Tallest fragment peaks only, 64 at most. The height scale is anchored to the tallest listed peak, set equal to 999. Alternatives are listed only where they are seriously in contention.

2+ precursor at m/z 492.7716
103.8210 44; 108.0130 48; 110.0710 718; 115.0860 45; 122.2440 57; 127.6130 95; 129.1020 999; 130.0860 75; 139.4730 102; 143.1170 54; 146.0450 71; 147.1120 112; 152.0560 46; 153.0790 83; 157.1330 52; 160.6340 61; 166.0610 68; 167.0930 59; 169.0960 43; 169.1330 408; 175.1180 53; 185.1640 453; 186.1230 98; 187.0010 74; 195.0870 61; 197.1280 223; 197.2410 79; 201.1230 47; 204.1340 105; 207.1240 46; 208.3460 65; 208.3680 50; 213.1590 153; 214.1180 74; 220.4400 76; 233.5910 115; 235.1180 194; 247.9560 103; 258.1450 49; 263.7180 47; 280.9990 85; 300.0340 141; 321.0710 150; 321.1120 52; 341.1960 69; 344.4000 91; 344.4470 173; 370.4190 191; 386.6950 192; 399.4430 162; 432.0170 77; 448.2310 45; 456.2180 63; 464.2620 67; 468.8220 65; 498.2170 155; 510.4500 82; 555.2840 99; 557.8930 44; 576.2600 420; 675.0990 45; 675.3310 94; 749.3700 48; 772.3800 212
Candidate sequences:
1) LVPVGEDQK: confident
Formula: C43H73N11O15
Precursor error: -0.1 ppm
Share of listed intensity explained: 35%
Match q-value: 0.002
From protein: Tryptophan--tRNA ligase (trpS, P67589)
Measured neutral mass: 983.529 Da
Peaks accounted for: 129.1020 (y1-H2O), 130.0860 (y1-NH3), 147.1120 (y1), 185.1640 (a2), 213.1590 (b2), 258.1450 (y2-NH3), 386.6950 (y7++), 498.2170 (internal PVGED), 576.2600 (y5), 675.3310 (y6), 772.3800 (y7)

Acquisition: Sample details: material: cell-free expression reaction (PURE system); time: 16 h at 37 °C; extract: tryptic digest. Proteins were subjected to digestion with trypsin. The instrument was Q Exactive.